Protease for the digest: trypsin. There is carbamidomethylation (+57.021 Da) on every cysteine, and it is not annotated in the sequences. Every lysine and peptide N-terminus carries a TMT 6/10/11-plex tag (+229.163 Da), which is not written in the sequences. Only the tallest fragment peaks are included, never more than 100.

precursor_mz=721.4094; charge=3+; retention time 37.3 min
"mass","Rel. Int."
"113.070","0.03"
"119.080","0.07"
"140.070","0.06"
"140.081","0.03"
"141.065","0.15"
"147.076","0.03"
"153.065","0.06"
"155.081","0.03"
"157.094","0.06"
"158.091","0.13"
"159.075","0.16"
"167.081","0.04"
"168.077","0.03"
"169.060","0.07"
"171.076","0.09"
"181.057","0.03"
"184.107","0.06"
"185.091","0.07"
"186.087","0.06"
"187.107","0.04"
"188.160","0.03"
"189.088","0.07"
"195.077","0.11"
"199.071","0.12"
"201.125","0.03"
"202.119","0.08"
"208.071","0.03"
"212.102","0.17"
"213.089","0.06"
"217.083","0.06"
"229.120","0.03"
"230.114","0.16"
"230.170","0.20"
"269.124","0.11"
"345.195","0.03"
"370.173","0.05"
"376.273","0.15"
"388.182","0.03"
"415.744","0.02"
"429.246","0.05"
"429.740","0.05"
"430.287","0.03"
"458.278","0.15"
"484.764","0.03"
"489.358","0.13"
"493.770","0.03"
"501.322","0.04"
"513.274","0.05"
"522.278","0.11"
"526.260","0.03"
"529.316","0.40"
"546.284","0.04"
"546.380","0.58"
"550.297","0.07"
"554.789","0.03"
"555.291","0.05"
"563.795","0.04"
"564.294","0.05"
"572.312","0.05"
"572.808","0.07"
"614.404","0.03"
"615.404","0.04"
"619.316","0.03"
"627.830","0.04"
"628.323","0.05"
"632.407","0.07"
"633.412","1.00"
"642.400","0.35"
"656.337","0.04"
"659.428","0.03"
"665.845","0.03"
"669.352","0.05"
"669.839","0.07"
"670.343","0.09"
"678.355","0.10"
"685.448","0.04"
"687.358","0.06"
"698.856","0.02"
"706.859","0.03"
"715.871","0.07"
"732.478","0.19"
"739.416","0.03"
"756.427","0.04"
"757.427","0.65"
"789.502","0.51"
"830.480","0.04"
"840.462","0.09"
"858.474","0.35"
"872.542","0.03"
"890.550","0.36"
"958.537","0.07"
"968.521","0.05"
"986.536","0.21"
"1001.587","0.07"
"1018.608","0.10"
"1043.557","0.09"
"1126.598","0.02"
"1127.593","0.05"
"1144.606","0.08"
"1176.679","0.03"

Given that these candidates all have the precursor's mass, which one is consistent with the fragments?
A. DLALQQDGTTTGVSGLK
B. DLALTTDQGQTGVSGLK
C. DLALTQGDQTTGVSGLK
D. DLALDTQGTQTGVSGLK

Candidate D: DLALDTQGTQTGVSGLK. Matched b and y ion counts: 11 for A, 13 for B, 12 for C and 18 for D.

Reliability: confident
Ions assigned: 141.065 int. GT-18, 158.091 int. QG-28, 159.075 int. GT, 186.087 int. QG, 187.107 int. VS, 189.088 int. DT-28, 199.071 int. DT-18, 201.125 int. LD-28, 202.119 int. TQ-28, 212.102 int. TQ-18, 217.083 int. DT, 229.120 int. LD, 230.114 int. TQ, 230.170 intact tag, 345.195 b1, 376.273 y1, 388.182 int. TQGT, 430.287 a2, 458.278 b2, 489.358 y2, 501.322 a3, 529.316 b3, 546.380 y3, 614.404 a4, 615.404 y4-18, 633.412 y4, 642.400 b4, 732.478 y5, 739.416 b5-18, 757.427 b5, 789.502 y6, 830.480 a6, 840.462 b6-18, 858.474 b6, 872.542 y7-18, 890.550 y7, 958.537 a7, 968.521 b7-18, 986.536 b7, 1001.587 y8-17, 1018.608 y8, 1043.557 b8, 1126.598 b9-18, 1144.606 b9, 1176.679 y10